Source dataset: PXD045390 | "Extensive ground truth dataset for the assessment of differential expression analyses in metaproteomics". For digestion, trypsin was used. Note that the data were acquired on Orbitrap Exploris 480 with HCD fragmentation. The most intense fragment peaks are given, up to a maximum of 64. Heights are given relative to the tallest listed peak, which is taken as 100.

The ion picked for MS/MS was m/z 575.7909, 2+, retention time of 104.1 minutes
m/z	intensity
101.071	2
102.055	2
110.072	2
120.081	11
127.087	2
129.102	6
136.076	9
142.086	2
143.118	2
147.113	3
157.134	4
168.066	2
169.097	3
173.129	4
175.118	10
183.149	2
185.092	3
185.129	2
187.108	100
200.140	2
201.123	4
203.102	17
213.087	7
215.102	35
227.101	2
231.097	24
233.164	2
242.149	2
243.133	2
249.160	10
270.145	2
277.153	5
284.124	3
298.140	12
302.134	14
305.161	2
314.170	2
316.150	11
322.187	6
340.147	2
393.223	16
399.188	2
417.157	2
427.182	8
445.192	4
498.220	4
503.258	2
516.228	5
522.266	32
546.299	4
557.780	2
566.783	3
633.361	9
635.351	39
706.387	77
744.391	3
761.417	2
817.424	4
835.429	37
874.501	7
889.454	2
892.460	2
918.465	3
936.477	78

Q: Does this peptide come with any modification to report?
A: No, there is none to report.

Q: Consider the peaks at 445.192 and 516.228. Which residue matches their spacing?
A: The gap equals 71.036 and corresponds to alanine (A), which has a residue mass of 71.037.

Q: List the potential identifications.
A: DVTEALEAFR (confidence 99%)

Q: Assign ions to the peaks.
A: 102.06 is E immonium, 120.08 is F immonium, 157.13 is AL-CO internal, 173.13 is VT-CO internal, 175.12 is y1+, 185.13 is AL internal, 187.11 is a2+, 201.12 is VT internal, 203.10 is TE-CO internal, 213.09 is TE-H2O internal, 215.10 is b2+, 231.10 is TE internal, 243.13 is LE internal, 284.12 is TEA-H2O internal, 298.14 is b3-H2O+, 302.13 is TEA internal, 305.16 is y2-NH3+, 314.17 is EAL internal, 316.15 is b3+, 322.19 is y2+, 393.22 is y3+, 427.18 is b4-H2O+, 445.19 is b4+, 498.22 is b5-H2O+, 516.23 is b5+, 522.27 is y4+, 566.78 is prec-H2O++, 635.35 is y5+, 706.39 is y6+, 817.42 is y7-H2O+, 835.43 is y7+, 918.47 is y8-H2O+, 936.48 is y8+